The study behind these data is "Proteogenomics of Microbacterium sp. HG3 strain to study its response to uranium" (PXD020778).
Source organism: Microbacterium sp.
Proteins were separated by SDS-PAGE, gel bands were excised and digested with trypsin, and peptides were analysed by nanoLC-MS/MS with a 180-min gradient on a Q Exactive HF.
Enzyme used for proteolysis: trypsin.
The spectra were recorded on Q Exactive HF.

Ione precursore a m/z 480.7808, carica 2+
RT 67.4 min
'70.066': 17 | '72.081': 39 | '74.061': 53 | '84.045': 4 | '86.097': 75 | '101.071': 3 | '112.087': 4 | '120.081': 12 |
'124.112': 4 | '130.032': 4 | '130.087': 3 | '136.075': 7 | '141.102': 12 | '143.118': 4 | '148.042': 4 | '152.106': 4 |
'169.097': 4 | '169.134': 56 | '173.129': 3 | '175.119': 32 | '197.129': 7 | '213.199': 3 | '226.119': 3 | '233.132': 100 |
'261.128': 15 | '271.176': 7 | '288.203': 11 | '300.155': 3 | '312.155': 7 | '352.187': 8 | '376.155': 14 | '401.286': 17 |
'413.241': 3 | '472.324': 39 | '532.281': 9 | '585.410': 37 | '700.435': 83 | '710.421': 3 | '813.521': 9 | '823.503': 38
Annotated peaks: y1 +R (175.119), y2 +L (288.203), y3 +L (401.286), y4 +A (472.324), y5 +L (585.410), y6 +D (700.435), y7 +I (813.521), b2 +M[+15.9949]I (261.128), b3 +D (376.155), y2-NH3 (271.176), b2-CH4SO (197.129), b3-CH4SO (312.155), a2 (233.132), internal DLA (300.155), internal IDLA (413.241), immonium L/I (86.097), immonium R-NH3 (112.087)
Putative peptide: M[+15.9949]IDLALLR, 99%
PTMs: oxidation on M1
Theoretical neutral mass: 959.5474 Da
Share of listed intensity explained: 61%
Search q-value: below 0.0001
From protein: Serine--tRNA ligase (serS, A0AAD3X2E1)
Location: 1-8
Observed mass: 959.547 Da
Residues whose order the peaks leave open: none